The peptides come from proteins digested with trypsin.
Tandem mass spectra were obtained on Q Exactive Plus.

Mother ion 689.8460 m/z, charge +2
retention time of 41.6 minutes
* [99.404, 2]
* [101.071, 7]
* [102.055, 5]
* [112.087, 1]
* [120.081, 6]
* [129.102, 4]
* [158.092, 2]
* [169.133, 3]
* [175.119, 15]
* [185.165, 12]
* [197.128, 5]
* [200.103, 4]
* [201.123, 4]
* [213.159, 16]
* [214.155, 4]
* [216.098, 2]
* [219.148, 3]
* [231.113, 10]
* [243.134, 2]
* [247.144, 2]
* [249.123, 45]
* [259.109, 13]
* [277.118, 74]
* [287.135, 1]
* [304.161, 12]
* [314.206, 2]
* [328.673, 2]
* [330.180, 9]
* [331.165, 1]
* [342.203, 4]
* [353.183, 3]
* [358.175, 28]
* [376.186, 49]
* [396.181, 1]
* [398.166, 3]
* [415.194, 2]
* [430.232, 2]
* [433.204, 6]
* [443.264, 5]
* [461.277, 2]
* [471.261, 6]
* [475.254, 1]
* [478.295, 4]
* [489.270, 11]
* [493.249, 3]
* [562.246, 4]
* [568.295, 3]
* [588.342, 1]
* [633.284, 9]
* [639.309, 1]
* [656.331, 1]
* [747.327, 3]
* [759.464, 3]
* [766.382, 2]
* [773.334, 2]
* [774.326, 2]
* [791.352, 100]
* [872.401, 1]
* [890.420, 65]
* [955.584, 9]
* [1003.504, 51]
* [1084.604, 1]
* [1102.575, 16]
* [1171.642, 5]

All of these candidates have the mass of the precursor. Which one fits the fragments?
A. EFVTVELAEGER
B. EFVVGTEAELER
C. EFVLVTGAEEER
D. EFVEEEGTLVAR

Result: C, EFVLVTGAEEER.

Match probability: 0.99
Identified fragments:
102.055,a1
112.087,imm R-NH3
120.081,imm F
158.092,y1-NH3
175.119,y1
185.165,int VL-CO
201.123,int VT
213.159,int VL
219.148,int FV-CO
247.144,int FV
249.123,a2
259.109,b2-H2O
277.118,b2
287.135,y2-NH3
304.161,y2
314.206,int LVT
358.175,b3-H2O
376.186,b3
396.181,y7(2+)
415.194,y3-H2O
433.204,y3
461.277,a4
471.261,b4-H2O
489.270,b4
493.249,y9-H2O(2+)
562.246,y4
588.342,b5
633.284,y5
774.326,y7-NH3
791.352,y7
890.420,y8
1003.504,y9
1102.575,y10